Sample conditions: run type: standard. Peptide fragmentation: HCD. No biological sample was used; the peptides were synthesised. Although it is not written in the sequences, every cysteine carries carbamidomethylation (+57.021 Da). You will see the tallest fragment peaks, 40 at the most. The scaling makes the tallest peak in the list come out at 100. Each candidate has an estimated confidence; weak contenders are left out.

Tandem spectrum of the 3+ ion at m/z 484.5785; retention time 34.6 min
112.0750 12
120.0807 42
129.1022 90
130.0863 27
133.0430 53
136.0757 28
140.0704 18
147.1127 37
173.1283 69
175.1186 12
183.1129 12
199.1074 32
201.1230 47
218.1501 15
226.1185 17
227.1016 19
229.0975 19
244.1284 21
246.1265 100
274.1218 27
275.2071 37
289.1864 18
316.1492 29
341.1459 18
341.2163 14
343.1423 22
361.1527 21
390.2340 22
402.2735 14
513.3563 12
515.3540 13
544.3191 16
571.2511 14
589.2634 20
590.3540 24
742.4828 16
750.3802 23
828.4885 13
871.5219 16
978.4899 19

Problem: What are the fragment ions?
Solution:
  147.1127 y1 +K
  275.2071 y2 +K
  390.2340 y3 +D
  590.3540 y5 +TV
  750.3802 y6 +C
  978.4899 y8 +DL
  274.1218 b2 +CL
  361.1527 b3 +S
  589.2634 b5 +LD
  129.1022 y1-H2O
  130.0863 y1-NH3
  343.1423 b3-H2O
  571.2511 b5-H2O
  133.0430 a1
  246.1265 a2
  173.1283 LS-CO internal
  183.1129 LS-H2O internal
  201.1230 LS internal
  244.1284 DK internal
  316.1492 SLD internal

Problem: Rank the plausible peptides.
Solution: CLSLDLCTVDKK (99%)

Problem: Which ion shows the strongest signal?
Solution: m/z 246.1265: a2, the first 2 residues (CL), charge 1+, minus CO.